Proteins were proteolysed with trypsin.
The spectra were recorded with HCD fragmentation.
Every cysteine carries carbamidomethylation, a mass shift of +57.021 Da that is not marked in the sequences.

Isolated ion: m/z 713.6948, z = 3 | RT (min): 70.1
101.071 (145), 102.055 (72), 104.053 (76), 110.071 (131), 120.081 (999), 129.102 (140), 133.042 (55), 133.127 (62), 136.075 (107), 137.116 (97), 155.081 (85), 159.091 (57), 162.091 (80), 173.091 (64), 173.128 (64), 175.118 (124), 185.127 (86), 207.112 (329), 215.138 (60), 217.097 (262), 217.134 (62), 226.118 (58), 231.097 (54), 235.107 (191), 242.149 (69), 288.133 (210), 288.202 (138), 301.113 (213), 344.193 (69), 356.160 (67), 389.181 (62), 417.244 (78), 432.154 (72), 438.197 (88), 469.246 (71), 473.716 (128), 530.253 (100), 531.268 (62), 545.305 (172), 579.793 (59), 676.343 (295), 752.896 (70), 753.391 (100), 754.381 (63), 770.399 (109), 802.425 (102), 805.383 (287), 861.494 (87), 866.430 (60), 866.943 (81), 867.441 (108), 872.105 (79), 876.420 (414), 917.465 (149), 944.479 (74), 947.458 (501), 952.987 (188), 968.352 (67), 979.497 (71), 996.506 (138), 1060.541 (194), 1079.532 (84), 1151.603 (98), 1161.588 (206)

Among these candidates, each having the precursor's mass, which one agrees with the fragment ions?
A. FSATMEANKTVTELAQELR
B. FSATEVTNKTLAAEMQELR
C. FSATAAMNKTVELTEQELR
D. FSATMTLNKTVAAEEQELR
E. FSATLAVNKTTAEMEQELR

The answer is B, FSATEVTNKTLAAEMQELR.

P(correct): 99%
Ion assignments:
- imm. F, 120.08
- y8, 947.46
- y7, 876.42
- a2, 207.11
- y5, 676.34
- y6, 805.38
- b2-H2O, 217.10
- b3-H2O, 288.13
- y10, 1161.59
- y9, 1060.54
- b2, 235.11
- y17(2+), 952.99
- y4, 545.31
- y16(2+), 917.47
- imm. Q, 101.07
- y18(2+), 996.51
- y2, 288.20
- y1, 175.12
- y15(2+) M+1, 867.44
- y14(2+), 802.43
- y13(2+) M+1, 753.39
- internal-LA, 185.13
- internal-AT-H2O, 155.08
- b10, 1079.53
- y15(2+), 866.94
- y3, 417.24
- imm. M, 104.05
- y17-NH3(2+), 944.48
- imm. E, 102.06
- y13(2+), 752.90
- internal-TNK, 344.19
- internal-AT, 173.09
- b10-H2O(2+), 531.27
- b4-H2O, 389.18
- internal-TL, 215.14
- internal-TE, 231.10